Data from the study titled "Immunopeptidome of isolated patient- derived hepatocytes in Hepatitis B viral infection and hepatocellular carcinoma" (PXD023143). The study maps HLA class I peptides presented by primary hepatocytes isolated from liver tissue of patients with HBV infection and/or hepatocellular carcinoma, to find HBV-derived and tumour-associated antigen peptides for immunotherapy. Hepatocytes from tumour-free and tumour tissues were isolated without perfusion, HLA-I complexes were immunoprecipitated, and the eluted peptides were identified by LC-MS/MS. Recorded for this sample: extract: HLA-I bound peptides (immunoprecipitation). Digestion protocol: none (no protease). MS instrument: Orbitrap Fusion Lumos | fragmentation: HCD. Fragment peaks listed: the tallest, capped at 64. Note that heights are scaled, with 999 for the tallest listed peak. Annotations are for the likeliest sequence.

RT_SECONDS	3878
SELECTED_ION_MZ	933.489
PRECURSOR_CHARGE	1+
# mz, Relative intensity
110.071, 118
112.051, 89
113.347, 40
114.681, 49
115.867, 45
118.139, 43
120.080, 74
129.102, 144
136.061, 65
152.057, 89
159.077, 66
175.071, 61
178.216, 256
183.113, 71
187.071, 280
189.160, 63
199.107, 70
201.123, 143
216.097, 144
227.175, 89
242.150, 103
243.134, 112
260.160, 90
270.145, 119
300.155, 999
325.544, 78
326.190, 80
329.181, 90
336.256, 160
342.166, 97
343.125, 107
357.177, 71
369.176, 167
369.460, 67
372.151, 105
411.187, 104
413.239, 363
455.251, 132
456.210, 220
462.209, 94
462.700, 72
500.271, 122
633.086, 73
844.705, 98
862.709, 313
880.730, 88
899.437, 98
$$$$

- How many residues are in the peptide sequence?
  The peptide has 9 residues.

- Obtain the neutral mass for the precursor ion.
  932.482 Da, the result of (m/z minus 1.00728) times 1.

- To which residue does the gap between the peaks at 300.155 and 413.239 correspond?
  Spacing 113.084 -> leucine or isoleucine (L/I), residue mass 113.084.

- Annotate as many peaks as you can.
  260.16 is y(2); 187.07 is b(2); 300.16 is b(3); 413.24 is b(4); 500.27 is b(5); 242.15 is y(2)-H2O; 329.18 is y(3)-H2O; 159.08 is a(2)

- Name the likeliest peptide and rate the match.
  DALLSSSQI
Certainty: 0.98
Also possible: n/a

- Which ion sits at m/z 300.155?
  The peak at m/z 300.155 is b(3): the first 3 residues (DAL), charge 1+.

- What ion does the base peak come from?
  m/z 300.155 is b(3): the first 3 residues (DAL), charge 1+.